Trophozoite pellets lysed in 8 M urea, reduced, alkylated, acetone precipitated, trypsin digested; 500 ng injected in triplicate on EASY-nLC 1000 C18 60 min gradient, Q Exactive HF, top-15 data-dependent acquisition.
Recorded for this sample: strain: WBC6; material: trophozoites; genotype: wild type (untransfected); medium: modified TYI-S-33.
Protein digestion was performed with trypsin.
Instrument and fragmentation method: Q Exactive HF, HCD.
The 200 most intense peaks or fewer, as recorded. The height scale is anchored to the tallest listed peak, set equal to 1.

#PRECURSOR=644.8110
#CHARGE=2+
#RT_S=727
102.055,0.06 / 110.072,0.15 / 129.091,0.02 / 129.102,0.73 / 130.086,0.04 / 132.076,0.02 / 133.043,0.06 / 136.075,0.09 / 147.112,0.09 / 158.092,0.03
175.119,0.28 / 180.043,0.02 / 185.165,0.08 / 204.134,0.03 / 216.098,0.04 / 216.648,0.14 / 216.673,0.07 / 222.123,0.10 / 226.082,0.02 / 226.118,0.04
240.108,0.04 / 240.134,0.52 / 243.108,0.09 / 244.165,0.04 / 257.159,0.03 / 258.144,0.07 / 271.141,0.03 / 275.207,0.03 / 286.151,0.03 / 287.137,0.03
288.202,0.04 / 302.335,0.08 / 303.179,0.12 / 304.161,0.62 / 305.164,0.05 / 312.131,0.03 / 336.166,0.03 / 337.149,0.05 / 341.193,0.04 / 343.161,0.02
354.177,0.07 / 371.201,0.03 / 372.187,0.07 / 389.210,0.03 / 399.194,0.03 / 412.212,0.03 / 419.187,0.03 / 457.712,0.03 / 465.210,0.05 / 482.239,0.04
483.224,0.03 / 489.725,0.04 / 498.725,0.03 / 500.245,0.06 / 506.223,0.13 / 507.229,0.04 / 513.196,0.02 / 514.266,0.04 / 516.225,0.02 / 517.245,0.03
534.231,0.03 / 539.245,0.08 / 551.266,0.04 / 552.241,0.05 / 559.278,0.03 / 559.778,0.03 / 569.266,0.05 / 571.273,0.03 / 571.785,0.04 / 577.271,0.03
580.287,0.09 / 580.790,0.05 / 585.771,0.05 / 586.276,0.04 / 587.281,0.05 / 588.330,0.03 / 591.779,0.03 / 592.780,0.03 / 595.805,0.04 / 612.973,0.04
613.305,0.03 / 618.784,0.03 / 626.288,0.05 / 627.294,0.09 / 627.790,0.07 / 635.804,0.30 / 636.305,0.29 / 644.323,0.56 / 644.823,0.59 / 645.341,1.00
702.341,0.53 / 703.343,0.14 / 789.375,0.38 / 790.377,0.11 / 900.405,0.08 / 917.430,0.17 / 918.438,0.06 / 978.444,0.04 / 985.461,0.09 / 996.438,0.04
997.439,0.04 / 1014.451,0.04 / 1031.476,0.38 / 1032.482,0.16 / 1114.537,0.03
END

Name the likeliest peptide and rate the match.
* EKNQSPVSDER | near certain, 99%

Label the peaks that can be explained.
  102.055 a1
  158.092 y1-NH3
  175.119 y1
  216.098 QS internal
  240.134 b2-H2O
  243.108 NQ internal
  258.144 b2
  286.151 y2-H2O
  287.137 y2-NH3
  304.161 y2
  305.164 y2 iso1
  343.161 y6-NH3++
  354.177 b3-H2O
  371.201 KNQ internal
  372.187 b3
  419.187 y3
  482.239 b4-H2O
  483.224 b4-NH3
  500.245 b4
  506.223 y4
  507.229 y4 iso1
  569.266 b5-H2O
  580.287 y10++
  580.790 y10++ iso1
  587.281 b5
  635.804 prec-H2O++
  636.305 prec-H2O++ iso1
  702.341 y6
  703.343 y6 iso1
  789.375 y7
  790.377 y7 iso1
  900.405 y8-NH3
  917.430 y8
  918.438 y8 iso1
  985.461 b9
  1014.451 y9-NH3
  1031.476 y9
  1032.482 y9 iso1

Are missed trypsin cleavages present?
1 missed: after K2.

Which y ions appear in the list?
y1, y2, y3, y4, y6, y7, y8, y9 and y10.